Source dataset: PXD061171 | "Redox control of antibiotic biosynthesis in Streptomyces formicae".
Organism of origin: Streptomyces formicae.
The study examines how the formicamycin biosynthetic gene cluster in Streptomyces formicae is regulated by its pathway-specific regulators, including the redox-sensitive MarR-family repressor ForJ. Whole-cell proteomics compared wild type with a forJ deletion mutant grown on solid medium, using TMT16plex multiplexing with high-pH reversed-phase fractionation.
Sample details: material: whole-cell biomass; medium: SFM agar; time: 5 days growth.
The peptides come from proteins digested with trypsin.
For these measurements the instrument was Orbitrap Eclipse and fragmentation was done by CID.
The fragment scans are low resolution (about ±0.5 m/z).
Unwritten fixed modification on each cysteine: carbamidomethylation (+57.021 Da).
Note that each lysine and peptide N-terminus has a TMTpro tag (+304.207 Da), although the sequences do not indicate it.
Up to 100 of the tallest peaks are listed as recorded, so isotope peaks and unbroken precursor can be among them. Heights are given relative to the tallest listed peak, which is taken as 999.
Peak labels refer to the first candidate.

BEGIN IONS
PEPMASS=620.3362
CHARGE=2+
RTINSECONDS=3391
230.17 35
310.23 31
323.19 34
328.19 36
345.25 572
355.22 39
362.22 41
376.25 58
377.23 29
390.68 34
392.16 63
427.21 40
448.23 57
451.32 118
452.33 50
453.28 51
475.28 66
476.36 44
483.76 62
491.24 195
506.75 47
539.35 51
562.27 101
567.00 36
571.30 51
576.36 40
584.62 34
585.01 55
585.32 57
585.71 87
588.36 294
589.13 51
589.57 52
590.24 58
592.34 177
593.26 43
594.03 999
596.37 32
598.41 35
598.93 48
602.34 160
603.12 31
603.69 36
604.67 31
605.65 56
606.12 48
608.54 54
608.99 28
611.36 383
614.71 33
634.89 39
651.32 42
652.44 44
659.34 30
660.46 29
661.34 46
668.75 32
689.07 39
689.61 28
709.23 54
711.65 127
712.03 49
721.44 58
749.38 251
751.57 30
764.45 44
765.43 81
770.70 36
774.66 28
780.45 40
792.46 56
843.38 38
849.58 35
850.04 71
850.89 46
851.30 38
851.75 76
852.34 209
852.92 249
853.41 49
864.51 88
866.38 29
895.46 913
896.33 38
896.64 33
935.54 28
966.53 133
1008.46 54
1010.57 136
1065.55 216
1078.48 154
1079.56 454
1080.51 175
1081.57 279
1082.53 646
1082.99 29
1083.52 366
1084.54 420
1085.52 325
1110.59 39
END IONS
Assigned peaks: 328.19 y3-NH3, 345.25 y3, 362.22 b1, 491.24 b2, 562.27 b3, 611.36 precursor-H2O^2, 661.34 y6-NH3, 749.38 y7, 780.45 b5, 895.46 b6, 896.33 b6 iso1, 966.53 b7, 1065.55 b8
Putative peptide: GEAFADAVR (0.99)
Formula: C48[13C]7H87N13[15N]2O17 | Calculated mass: 1238.6580 Da | Share of listed intensity explained: 26% | Cleavages seen: 7 of 8 | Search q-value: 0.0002 | Protein's organism: Streptomyces formicae | Neutral mass: 1238.658 Da | Residues the ladder does not order: F4-A5